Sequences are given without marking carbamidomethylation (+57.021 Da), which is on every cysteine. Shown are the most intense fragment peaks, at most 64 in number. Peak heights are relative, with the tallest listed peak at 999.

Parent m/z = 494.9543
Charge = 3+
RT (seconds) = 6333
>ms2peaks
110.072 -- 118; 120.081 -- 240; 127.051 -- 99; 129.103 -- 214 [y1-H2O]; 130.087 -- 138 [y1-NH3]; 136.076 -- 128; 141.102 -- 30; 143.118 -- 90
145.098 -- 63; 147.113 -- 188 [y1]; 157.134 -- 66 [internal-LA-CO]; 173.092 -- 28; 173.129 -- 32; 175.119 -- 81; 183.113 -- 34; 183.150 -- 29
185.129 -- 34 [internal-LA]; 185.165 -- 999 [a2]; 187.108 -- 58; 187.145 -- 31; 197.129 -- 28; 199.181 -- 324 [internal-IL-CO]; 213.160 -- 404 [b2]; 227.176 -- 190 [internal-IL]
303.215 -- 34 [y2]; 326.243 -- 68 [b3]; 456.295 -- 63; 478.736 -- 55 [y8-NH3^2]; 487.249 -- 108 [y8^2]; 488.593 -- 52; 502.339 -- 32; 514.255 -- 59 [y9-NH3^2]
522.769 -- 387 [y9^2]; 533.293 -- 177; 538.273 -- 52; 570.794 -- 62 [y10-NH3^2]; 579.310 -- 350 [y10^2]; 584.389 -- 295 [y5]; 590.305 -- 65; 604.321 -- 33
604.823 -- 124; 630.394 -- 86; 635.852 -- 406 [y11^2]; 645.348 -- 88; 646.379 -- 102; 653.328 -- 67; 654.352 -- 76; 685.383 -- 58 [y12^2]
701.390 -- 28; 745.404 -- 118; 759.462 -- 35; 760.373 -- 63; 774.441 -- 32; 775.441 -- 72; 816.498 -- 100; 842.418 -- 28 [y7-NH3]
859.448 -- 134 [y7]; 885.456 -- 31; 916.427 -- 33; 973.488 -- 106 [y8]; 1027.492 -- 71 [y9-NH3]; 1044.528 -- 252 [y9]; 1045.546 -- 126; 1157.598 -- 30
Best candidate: LVILANN(+0.98)CPALRK
Posterior probability: 95%
PTMs: deamidation on N7 | Elemental formula: C65H115N19O18S | Order not fixed by the main ion series: N7-C8, P9-L11

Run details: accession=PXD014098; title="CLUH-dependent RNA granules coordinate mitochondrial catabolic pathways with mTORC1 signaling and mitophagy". Sample from Mus musculus. Sample conditions: material: primary hepatocytes; genotype: liver-specific Cluh knockout. Enzyme: trypsin. Instrument used: Q Exactive. Fragmentation used: HCD.